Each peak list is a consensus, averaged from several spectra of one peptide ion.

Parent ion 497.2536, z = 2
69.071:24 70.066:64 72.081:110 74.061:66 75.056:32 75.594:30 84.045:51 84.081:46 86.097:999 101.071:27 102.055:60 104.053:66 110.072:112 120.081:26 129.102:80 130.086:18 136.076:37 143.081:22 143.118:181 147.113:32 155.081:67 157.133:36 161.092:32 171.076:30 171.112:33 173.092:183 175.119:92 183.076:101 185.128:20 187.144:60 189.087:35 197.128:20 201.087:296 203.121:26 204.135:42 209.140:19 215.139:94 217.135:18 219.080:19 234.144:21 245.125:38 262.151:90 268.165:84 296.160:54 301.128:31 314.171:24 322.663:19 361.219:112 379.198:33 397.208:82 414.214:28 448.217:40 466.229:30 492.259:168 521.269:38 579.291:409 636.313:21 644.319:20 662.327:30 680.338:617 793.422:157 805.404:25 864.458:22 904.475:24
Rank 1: [+42.0106]-SATFPSVSR (99%)
Molecular formula: C43H68N12O15
Share of listed intensity explained: 26%
Ions assigned:
| m/z | ion |
|---|---|
| 70.066 | imm P |
| 72.081 | imm V |
| 74.061 | imm T |
| 102.055 | a1 |
| 120.081 | imm F |
| 173.092 | a2 |
| 175.119 | y1 |
| 183.076 | b2-18 |
| 201.087 | b2 |
| 245.125 | y2-17 |
| 262.151 | y2 |
| 361.219 | y3 |
| 793.422 | y7 |
| 864.458 | y8 |

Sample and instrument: The sample material stems from Escherichia coli. Frag. method: HCD.